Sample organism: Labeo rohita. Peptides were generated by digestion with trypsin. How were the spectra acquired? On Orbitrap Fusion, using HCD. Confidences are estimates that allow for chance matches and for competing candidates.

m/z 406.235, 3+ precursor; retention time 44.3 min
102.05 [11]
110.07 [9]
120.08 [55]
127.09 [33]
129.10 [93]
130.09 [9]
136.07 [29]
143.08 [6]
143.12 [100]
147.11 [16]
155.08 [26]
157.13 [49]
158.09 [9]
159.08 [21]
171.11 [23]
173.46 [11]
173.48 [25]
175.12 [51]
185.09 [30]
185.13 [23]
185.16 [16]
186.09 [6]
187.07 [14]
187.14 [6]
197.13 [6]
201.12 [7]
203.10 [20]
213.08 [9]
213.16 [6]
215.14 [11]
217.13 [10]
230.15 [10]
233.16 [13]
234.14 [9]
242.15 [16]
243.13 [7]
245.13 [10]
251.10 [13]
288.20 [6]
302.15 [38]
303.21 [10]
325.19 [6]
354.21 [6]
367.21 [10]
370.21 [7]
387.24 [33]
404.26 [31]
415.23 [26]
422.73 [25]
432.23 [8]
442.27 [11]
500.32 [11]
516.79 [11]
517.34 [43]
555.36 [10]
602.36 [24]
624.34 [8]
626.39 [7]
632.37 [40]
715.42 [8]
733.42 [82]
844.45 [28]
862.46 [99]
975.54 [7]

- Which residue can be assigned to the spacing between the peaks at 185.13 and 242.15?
  The gap is 57.02, which matches glycine (G), residue mass 57.02.

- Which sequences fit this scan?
  IAGIETDLTKR (prob. 99%)

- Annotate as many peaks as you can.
  143.12 -> GI-CO internal, 862.46 -> y7+, 733.42 -> y6+, 175.12 -> y1+, 157.13 -> a2+, 517.34 -> y4+, 632.37 -> y5+, 387.24 -> y3-NH3+, 404.26 -> y3+, 844.45 -> y7-H2O+, 422.73 -> y7-H2O++, 171.11 -> GI internal, 185.13 -> b2+, 242.15 -> b3+, 215.14 -> LT internal, 500.32 -> y4-NH3+, 102.05 -> E immonium, 516.79 -> y9++, 367.21 -> y6++, 303.21 -> y2+, 230.15 -> TK internal, 158.09 -> y1-NH3+, 243.13 -> IE internal, 975.54 -> y8+, 187.14 -> LT-CO internal, 197.13 -> LT-H2O internal

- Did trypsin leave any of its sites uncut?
  1; cleavage was missed after K10.

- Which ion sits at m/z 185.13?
  m/z 185.13 is identified as b2+, representing the first 2 residues (IA), charge 1+.

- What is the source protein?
  Wiz-like isoform X1 (ROHU_003783, A0A498NUR8), residues 11 to 21 (not unique: other genes encoding it, 1).

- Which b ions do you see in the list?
  b2 and b3.